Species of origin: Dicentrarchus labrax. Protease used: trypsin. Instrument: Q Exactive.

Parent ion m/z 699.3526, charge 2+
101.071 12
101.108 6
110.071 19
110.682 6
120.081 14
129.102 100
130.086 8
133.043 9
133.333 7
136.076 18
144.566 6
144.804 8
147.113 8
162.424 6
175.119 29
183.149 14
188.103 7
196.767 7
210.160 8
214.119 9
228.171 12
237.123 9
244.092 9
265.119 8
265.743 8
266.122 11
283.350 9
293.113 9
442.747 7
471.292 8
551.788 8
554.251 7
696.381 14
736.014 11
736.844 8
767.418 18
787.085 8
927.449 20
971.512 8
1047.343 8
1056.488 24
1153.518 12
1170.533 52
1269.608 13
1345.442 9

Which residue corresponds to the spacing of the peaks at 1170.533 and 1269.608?
Peak-to-peak difference 99.075; matches valine (V), residue mass 99.068.

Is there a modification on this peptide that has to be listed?
Yes, record carbamidomethylation on C5.

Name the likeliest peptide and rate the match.
KVNEC(+57.02)ALNFFR
Estimated confidence: 99%

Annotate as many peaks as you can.
101.11: a1 | 120.08: F immonium | 133.04: C(cam) immonium | 175.12: y1 | 210.16: b2-H2O | 228.17: b2 | 696.38: y5 | 767.42: y6 | 927.45: y7 | 1056.49: y8 | 1153.52: y9-NH3 | 1170.53: y9 | 1269.61: y10

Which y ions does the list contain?
y1, y5, y6, y7, y8, y9 and y10.

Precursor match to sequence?
-1.1 ppm, based on a calculated m/z of 699.3534.

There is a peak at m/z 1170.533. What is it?
For m/z 1170.533, the assignment is y9: the last 9 residues (NECALNFFR), charge 1+.

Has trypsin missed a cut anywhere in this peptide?
1, C-terminal to K1.